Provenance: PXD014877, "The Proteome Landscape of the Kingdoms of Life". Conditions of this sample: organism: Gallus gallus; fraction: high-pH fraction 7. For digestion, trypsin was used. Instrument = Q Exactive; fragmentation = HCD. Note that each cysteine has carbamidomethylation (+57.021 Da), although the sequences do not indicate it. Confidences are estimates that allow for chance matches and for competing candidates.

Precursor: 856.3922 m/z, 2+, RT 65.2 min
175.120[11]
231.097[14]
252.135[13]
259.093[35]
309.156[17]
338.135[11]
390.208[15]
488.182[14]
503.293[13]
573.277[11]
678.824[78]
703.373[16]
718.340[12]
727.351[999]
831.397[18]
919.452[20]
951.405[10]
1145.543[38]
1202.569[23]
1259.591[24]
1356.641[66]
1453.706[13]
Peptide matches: {"EEPPGGPESEAELSQR": "firm"}
Formula: C70H110N20O30
Matched intensity: 97%
Bonds covered: 10 of 15
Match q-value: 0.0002
Neutral mass: 1710.770 Da
Order taken from the database: P7-E8, S9-E10, A11-E12, S14-Q15
Fragment assignments: 175.120 y1; 231.097 a2; 252.135 internal PPG; 259.093 b2; 309.156 internal PPGG; 338.135 b3-H2O; 390.208 y3; 503.293 y4; 573.277 y10++; 678.824 y13++; 703.373 y6; 718.340 y14-H2O++; 727.351 y14++; 919.452 y8; 1145.543 y10; 1202.569 y11; 1259.591 y12; 1356.641 y13; 1453.706 y14